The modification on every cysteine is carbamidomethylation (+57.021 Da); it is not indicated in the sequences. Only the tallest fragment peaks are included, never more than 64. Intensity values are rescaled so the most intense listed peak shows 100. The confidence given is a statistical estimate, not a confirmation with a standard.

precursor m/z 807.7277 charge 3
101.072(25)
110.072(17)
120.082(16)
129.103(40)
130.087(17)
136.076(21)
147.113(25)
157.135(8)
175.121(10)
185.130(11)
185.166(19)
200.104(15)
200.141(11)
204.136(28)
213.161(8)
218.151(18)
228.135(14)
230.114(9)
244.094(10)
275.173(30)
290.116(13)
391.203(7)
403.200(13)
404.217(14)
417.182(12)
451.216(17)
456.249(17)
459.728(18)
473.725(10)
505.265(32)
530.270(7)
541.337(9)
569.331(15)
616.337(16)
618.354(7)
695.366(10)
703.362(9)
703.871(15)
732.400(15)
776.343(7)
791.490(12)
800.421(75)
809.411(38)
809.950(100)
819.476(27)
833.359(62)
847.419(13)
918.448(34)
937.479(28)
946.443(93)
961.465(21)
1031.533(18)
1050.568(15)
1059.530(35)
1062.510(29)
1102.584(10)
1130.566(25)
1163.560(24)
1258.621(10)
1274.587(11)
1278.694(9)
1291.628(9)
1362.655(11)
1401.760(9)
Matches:
* NDREFNGIIAQTTNDNITEAGK - confident, 99%
Elemental formula: C100H161N31O39; Calculated monoisotopic mass: 2420.1568 Da; Precursor error: +1.8 ppm; Intensity explained: 56%; Protein match: Cytochrome b-c1 complex reductase subunit, mitochondrial (COR1, A0A1D8PP59); Protein positions: 85-106; Species: Candida albicans; Precursor neutral mass: 2420.161 Da; Residues the ladder does not order: N1-N6
Interpreted peaks: imm(Q) (101.072); imm(F) (120.082); y1-H2O (129.103); y1-NH3 (130.087); y1 (147.113); internal-IA-CO (157.135); internal-IA (185.130); internal-AQ (200.104); internal-NI-CO (200.141); y2 (204.136); internal-NI (228.135); internal-QT (230.114); y3 (275.173); y4 (404.217); b7^2+ (417.182); b8^2+ (473.725); y5 (505.265); b9^2+ (530.270); y6 (618.354); y7 (732.400); b6 (776.343); b7 (833.359); y8 (847.419); a8 (918.448); b8 (946.443); y9 (961.465); a9 (1031.533); b9 (1059.530); y10 (1062.510); b10 (1130.566); y11 (1163.560); b11 (1258.621); y12-NH3 (1274.587); y12 (1291.628); y13 (1362.655)

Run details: This one is from Candida albicans. Experimental condition: material: isolated mitochondria; extract: FASP trypsin digest. Enzyme: trypsin. Acquisition details: instrument LTQ Orbitrap Elite, fragmentation HCD.